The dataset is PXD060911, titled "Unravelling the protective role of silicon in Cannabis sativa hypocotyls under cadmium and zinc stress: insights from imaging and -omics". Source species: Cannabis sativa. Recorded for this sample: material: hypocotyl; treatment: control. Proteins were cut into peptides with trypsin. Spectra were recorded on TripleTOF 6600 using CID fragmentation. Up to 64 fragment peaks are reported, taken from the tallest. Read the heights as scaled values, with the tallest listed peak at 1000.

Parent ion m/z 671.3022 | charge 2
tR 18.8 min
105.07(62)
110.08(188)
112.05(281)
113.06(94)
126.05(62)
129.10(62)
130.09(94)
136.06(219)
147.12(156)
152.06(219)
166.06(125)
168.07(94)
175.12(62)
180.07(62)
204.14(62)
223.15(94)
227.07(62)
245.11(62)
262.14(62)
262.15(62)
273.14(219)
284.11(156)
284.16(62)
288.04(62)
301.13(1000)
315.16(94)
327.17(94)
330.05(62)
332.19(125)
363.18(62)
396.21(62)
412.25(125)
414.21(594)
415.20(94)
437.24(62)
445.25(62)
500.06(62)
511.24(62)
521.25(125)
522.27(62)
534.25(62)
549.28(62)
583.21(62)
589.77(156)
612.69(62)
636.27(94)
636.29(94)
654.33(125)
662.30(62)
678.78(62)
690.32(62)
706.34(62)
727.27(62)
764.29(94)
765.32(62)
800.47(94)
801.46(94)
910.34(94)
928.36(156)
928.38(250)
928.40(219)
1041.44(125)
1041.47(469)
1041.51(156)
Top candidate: YHLYEDGTTDK (high)
Modifications: none
Theoretical neutral mass: 1340.5885 Da
Explained intensity: 41%
Cleavages seen: 9 of 10
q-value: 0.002
Precursor neutral mass: 1340.590 Da
Explained peaks: 301.13 b2, 414.21 b3, 1041.47 y9, 928.38 y8, 273.14 a2, 147.12 y1, 589.77 y10²⁺, 521.25 y5, 636.29 y6, 245.11 y2-NH3, 262.14 y2, 363.18 y3, 662.30 parent-H2O²⁺, 765.32 y7